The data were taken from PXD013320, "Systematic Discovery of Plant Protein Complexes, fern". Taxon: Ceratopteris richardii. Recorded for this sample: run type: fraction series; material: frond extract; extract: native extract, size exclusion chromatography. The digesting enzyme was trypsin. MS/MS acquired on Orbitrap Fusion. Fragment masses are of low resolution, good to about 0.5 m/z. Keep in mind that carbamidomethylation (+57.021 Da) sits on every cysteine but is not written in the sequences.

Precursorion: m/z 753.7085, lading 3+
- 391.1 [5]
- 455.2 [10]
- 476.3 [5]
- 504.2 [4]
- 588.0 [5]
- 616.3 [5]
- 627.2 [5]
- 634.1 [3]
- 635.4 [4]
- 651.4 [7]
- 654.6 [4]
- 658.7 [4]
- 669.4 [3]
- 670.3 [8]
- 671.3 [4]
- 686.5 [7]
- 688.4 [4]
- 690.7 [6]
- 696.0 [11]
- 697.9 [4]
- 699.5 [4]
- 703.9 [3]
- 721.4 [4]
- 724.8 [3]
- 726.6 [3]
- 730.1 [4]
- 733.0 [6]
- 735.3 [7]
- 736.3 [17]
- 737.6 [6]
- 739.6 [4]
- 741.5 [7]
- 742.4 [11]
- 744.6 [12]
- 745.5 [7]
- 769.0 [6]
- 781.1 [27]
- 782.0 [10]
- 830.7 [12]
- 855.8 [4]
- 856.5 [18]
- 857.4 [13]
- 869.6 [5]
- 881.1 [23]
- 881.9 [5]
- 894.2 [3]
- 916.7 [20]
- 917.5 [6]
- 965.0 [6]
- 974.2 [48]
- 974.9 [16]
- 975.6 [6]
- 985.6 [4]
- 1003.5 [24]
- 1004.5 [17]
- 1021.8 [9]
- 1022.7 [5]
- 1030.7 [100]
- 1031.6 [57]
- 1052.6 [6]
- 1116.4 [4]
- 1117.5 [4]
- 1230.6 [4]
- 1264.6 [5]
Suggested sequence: AQLDATVGIHPSAAEEFVTM(+15.99)R - 0.90
Theoretical neutral mass: 2258.1001 Da; Error: +1.6 ppm; Intensity explained: 39%; Bond coverage: 8 of 20; Protein: Glutathione reductase (KP509_39G000500, A0A8T2PXQ2); Protein's organism: Ceratopteris richardii; Neutral mass: 2258.104 Da; Order not fixed by the main ion series: A1-Q2, G8-I9, H10-E16, F17-R21
Fragment assignments:
m/z 651.4: y5-H2O
m/z 669.4: y5
m/z 696.0: y12++
m/z 699.5: b7
m/z 781.1: y14++
m/z 830.7: y15++
m/z 881.1: y16++
m/z 916.7: y17++
m/z 974.2: y18++
m/z 1021.8: y19-H2O++
m/z 1030.7: y19++